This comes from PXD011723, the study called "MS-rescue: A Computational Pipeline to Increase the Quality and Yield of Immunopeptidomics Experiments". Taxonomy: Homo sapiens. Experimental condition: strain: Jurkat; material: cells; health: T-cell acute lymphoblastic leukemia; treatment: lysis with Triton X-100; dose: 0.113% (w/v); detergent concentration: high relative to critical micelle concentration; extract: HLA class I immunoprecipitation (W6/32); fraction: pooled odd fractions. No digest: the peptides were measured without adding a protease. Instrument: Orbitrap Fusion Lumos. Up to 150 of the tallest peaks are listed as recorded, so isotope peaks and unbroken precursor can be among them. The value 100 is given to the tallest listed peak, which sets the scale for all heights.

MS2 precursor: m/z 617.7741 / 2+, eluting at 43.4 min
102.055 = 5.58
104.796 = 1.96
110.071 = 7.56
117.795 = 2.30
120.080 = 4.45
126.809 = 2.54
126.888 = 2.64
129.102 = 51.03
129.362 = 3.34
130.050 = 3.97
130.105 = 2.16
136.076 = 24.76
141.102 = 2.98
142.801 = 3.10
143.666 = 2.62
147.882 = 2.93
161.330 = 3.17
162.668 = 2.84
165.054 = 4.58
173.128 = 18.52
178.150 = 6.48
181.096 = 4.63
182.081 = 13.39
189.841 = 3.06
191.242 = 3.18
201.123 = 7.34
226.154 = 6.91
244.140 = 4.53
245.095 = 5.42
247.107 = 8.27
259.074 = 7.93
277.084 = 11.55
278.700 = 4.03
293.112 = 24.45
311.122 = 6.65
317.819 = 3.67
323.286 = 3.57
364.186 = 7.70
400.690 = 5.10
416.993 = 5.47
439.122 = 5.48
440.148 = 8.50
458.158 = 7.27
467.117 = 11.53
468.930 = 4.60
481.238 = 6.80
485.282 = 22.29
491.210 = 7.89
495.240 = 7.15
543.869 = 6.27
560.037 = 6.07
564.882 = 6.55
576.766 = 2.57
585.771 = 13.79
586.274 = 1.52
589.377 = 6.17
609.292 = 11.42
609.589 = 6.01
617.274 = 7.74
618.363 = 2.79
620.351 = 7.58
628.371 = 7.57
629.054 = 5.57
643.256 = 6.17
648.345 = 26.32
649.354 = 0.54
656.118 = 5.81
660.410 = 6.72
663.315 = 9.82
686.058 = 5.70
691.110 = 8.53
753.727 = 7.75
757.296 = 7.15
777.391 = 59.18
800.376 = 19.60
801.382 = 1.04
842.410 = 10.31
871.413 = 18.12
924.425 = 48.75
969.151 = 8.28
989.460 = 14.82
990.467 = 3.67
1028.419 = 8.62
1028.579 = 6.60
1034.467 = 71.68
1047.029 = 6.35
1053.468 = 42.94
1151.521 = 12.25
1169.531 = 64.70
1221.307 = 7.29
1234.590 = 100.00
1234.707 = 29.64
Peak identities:
182.081  y1
311.122  y2
458.158  y3
244.140  b2
485.282  b4
648.345  b5
777.391  b6
924.425  b7
1053.468  b8
293.112  y2-H2O
440.148  y3-H2O
989.460  b8-CH4SO
620.351  a5
585.771  precursor-CH4SO^2
102.055  immonium E
136.076  immonium Y
586.274  precursor-CH4SO^2 isotope
649.354  b5 isotope
990.467  b8-CH4SO isotope
What it could be:
1) SRIQYEM[+15.9949]EY - firm
Elemental formula: C53H79N13O19S | Bonds covered: 6 of 8 | From protein: Mitochondrial fission factor (MFF, Q9GZY8) | Taxon: Homo sapiens | Precursor neutral mass: 1233.534 Da